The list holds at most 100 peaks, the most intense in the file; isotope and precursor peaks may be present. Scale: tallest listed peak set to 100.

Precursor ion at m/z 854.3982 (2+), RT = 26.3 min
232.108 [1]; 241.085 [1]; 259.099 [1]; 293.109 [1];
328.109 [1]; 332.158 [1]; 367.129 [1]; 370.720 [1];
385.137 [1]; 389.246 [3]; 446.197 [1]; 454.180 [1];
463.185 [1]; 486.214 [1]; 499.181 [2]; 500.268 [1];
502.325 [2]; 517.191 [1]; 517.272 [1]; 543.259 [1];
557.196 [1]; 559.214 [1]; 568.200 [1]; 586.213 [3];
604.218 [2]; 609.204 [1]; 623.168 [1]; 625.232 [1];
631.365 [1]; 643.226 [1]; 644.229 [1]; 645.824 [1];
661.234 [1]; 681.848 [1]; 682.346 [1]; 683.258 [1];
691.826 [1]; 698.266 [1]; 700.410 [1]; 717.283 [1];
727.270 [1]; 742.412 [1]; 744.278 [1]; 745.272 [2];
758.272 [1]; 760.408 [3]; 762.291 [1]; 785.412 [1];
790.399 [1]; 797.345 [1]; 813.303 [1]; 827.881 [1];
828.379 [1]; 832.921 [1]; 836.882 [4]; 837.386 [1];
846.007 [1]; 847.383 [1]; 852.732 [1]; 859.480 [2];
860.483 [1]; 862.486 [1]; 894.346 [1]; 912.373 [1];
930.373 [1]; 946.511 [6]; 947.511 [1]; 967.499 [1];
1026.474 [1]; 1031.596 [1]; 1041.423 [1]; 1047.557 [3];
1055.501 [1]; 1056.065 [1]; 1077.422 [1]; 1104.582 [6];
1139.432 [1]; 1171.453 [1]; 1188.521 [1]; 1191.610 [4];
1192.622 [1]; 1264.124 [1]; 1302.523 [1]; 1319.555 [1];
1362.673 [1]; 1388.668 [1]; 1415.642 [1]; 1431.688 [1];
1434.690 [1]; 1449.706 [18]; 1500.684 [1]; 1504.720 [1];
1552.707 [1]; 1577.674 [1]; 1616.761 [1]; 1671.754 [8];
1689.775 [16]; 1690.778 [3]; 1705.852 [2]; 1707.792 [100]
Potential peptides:
#1 EESGNSGTSVEEILEK 0.99
Molecular formula: C69H114N18O32; Monoisotopic mass: 1706.7847 Da; Precursor error: -1.6 ppm; Share of listed intensity explained: 70%; Bonds covered: 11 of 15; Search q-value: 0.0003; Precursor neutral mass: 1706.782 Da; Residues whose order the peaks leave open: G4-N5, L14-K16
Fragment assignments:
mz,ion
1707.792,precursor
1449.706,y14
1104.582,y10
946.511,y8
1191.610,y11
760.408,y6
586.213,b6-H2O
1047.557,y9
604.218,b6
745.272,b8-NH3
499.181,b5-H2O
859.480,y7
502.325,y4
762.291,b8
860.483,y7 M+1
1431.688,y14-H2O
744.278,b8-H2O
517.191,b5
643.226,b7-H2O
385.137,b4-H2O
947.511,y8 M+1
1362.673,y13
631.365,y5
1077.422,b11
930.373,b10-H2O
644.229,b7-H2O M+1
1319.555,b13
1302.523,b13-NH3
1192.622,y11 M+1
681.848,y13²⁺
241.085,b2-H2O

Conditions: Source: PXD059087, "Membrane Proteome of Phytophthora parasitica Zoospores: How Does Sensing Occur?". Species of origin: Phytophthora nicotianae. The sample: material: zoospore cell body membrane fraction; time: zoospore stage; medium: V8 liquid medium, then 2% water agar for 7 days, zoospores released in water; extract: membrane-enriched (Mem-PER), SDS-PAGE gel band in-gel tryptic digest. The digesting enzyme was trypsin. The mass spectrometer was timsTOF Pro.